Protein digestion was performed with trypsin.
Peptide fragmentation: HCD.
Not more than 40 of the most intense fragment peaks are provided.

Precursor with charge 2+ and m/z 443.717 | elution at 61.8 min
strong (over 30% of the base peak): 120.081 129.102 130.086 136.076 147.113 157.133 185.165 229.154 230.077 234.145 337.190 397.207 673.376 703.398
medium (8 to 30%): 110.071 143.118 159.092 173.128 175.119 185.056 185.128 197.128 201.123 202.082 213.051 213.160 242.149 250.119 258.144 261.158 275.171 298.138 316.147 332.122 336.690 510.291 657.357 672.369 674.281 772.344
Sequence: DNFLYSK
Conf.: 99%
Chemical formula: C41H59N9O13
Intensity explained: 41%
Precursor neutral mass: 885.419 Da
Fragment matches: 136.076 is immonium Y; 120.081 is immonium F; 147.113 is y_1; 234.145 is y_2; 129.102 is y_1-18; 397.207 is y_3; 230.077 is b_2; 130.086 is y_1-17; 657.357 is y_5; 510.291 is y_4; 213.051 is b_2-17; 202.082 is a_2